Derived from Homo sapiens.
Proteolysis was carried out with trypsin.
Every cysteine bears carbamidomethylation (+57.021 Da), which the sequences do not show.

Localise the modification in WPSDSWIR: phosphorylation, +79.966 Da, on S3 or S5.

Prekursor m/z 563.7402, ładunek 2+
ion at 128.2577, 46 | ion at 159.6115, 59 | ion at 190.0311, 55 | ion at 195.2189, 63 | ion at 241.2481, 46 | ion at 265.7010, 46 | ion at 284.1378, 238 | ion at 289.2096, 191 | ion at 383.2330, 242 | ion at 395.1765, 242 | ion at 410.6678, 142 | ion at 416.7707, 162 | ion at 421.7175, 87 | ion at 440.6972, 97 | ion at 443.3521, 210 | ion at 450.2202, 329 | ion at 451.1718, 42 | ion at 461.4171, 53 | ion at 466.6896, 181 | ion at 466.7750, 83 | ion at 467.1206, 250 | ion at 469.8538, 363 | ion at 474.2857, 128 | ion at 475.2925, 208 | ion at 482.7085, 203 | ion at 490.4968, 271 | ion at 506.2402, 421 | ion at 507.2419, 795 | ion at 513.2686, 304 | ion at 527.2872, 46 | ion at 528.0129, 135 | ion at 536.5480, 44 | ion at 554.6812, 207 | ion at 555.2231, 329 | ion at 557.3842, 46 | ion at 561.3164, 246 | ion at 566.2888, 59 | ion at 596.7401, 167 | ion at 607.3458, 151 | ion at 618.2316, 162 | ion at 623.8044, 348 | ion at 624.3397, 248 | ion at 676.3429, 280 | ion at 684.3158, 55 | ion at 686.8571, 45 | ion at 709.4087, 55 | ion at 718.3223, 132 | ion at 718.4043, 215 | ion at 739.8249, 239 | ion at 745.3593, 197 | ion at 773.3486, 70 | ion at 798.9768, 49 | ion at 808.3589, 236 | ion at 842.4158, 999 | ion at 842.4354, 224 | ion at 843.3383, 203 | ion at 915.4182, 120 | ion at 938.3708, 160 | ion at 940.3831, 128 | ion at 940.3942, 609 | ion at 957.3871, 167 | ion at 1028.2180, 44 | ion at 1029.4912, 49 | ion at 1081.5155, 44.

site: S3 | peptide: WPS(+79.97)DSWIR. Ion evidence (y4 at 561.3164 and y5 at 676.3429) fits S3, not S5.

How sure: 99%
Assignments: 284.14: b2, 421.72: y7-H3PO4++, 467.12: int PS(+79.97)DS, 474.29: y3, 555.22: parent-NH3++, 561.32: y4, 676.34: y5, 745.36: y6-H3PO4, 842.42: y7-H3PO4, 843.34: y6, 940.39: y7